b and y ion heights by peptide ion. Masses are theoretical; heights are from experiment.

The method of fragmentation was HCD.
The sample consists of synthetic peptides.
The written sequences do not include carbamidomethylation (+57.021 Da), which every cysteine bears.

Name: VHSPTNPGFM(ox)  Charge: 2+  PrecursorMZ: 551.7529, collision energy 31
{166.053, 69} y1
{237.135, 25} b2
{313.122, 34} y2
{324.167, 30} b3
{370.143, 8} y3
{395.696, 11} b8^2+
{467.196, 100} y4
{636.310, 45} b6
{790.384, 28} b8
{937.453, 18} b9

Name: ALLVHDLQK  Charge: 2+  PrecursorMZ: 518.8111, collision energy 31
{147.113, 24} y1
{185.128, 80} b2
{275.171, 6} y2
{298.213, 50} b3
{320.674, 35} y5^2+
{370.208, 28} y6^2+
{388.255, 19} y3
{397.281, 5} b4
{426.751, 48} y7^2+
{483.293, 22} y8^2+
{503.282, 30} y4
{534.340, 5} b5
{640.341, 100} y5
{649.367, 16} b6
{739.410, 75} y6
{762.451, 12} b7
{852.494, 73} y7
{890.509, 8} b8

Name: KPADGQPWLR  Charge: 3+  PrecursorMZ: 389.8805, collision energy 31
{175.119, 33} y1
{226.155, 9} b2
{286.171, 36} y4^2+
{288.203, 42} y2
{297.192, 11} b3
{412.219, 11} b4
{469.241, 23} b5
{471.743, 2} y8^2+
{474.282, 56} y3
{571.335, 100} y4
{597.299, 14} b6

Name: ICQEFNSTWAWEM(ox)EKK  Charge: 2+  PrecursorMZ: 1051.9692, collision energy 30
{274.122, 100} b2
{275.208, 21} y2
{402.181, 54} b3
{531.223, 79} b4
{551.286, 35} y4
{680.328, 84} y5
{866.408, 77} y6
{915.412, 63} y14^2+
{937.445, 93} y7
{995.427, 79} y15^2+
{1123.524, 79} y8
{1224.572, 35} y9
{1311.604, 53} y10
{1425.647, 79} y11
{1572.715, 63} y12
{1701.758, 39} y13
{1829.816, 14} y14

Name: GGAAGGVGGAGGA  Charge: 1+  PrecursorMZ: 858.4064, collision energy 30
{186.087, 14} b3
{204.098, 25} y3
{257.124, 24} b4
{275.135, 18} y4
{314.146, 32} b5
{332.156, 20} y5
{371.167, 100} b6
{389.178, 90} y6
{470.236, 98} b7
{488.246, 39} y7
{527.257, 45} b8
{545.268, 31} y8
{584.279, 53} b9
{602.289, 64} y9
{655.316, 50} b10
{673.326, 22} y10
{712.337, 18} b11
{769.359, 25} b12